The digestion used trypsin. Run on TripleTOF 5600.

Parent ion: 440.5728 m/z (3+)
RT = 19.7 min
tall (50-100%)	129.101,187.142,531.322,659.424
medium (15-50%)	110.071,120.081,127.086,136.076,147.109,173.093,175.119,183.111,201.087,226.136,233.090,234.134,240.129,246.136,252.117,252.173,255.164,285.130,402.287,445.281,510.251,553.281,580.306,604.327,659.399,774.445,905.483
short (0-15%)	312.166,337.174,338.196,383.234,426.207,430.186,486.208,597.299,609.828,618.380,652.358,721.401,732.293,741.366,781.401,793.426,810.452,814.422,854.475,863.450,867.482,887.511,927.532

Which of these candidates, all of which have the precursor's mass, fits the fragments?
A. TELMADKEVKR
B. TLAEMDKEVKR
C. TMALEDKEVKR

Option B.

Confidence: secure
Ions assigned: 175.119 = y1 | 187.142 = a2 | 402.287 = y3 | 531.322 = y4 | 553.281 = y9²⁺ | 609.828 = y10²⁺ | 659.424 = y5 | 774.445 = y6 | 905.483 = y7